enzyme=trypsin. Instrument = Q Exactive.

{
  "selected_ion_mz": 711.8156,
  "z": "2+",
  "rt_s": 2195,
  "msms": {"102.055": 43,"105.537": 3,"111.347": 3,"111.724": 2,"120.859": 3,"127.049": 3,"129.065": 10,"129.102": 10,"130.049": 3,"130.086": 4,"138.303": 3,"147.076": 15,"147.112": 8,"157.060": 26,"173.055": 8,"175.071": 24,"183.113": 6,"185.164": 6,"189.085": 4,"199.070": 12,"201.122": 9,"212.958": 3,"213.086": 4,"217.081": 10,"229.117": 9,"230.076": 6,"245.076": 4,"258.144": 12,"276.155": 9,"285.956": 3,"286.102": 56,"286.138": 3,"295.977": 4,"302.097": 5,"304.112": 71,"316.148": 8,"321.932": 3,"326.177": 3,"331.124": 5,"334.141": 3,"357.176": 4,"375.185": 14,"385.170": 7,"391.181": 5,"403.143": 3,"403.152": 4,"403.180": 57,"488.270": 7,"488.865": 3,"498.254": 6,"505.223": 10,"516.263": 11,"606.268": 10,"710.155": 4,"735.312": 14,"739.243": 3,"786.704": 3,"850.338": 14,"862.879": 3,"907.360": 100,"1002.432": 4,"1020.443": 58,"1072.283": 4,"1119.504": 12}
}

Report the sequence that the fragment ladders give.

Precursor m/z = 711.8156, charge = 2+, neutral mass = 1421.617 Da.

For the y series, read from the C-terminus and start from water plus a proton (19.018):
y1 147.112: +128.094 = K
y2 276.155: +129.043 = E
y3 391.181: +115.026 = D
y4 505.223: +114.042 = N
y5 606.268: +101.045 = T
y6 735.312: +129.044 = E
y7 850.338: +115.026 = D
y8 907.360: +57.022 = G
y9 1020.443: +113.083 = L/I
y10 1119.504: +99.061 = V
The gap from the last y ion to the whole peptide (MH+) is 303.12, which corresponds to possibly M(+15.99) + R

Reading from the N-terminal end, the b series starts at a proton (1.007):
b2 175.071: +174.064 = possibly S + S
b3 304.112: +129.041 = E
b4 403.180: +99.068 = V
b5 516.263: +113.083 = L/I

Result: (174.064 Da)EVLGDETNDEK, incomplete where a mass is shown. L stands for leucine or isoleucine, which have the same mass.

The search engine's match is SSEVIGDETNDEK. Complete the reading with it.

- SS: calculated 174.064, observed 174.064
Peptide mass: 1421.616 Da (calculated).

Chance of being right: 0.99
Interpreted peaks:
147.112,y1+
276.155,y2+
391.181,y3+
505.223,y4+
606.268,y5+
735.312,y6+
850.338,y7+
907.360,y8+
1020.443,y9+
1119.504,y10+
175.071,b2+
304.112,b3+
403.180,b4+
516.263,b5+
129.102,y1-H2O+
130.086,y1-NH3+
258.144,y2-H2O+
1002.432,y9-H2O+
157.060,b2-H2O+
286.102,b3-H2O+
385.170,b4-H2O+
498.254,b5-H2O+
147.076,a2+
375.185,a4+
488.270,a5+
173.055,int(GD)
189.085,int(SE-CO)
199.070,int(SE-H2O)
201.122,int(EV-CO)
217.081,int(SE)
229.117,int(EV)
230.076,int(ND)
245.076,int(DE)
286.138,int(IGD)
302.097,int(GDE)
316.148,int(SEV)
331.124,int(TND)
403.143,int(GDET)
102.055,imm E